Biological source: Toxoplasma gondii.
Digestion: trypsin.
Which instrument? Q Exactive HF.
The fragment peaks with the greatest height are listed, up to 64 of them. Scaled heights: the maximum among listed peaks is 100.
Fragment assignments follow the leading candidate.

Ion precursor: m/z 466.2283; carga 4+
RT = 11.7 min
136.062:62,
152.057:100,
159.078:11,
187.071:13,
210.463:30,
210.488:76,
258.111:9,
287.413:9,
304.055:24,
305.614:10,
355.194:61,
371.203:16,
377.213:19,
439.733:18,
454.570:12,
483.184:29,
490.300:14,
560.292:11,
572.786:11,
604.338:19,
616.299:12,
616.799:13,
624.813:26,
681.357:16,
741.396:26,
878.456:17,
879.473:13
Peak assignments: y3+ +TTR (377.213), y4+ +L (490.300), y5+ +N (604.338), y6+ +H (741.396), y6++ (371.203), y7+ +H (878.456), y7++ (439.733), y10++ +NQQ (624.813), y11++ +I (681.357), y11+++ (454.570), y10-NH3++ (616.299), b5-H2O+ (483.184), y10-NH3++ isotope (616.799)
Sequence: QDAGEINQQHHNLTTR
Reliability: probable
Molecular formula: C75H120N28O28
Theoretical neutral mass: 1860.8827 Da
Explained intensity: 35%
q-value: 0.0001
From protein: AAA family protein (TGME49_211690, S8GHS9)
Protein's organism: Toxoplasma gondii
Order taken from the database: Q1-E5, N7-Q9, T14-R16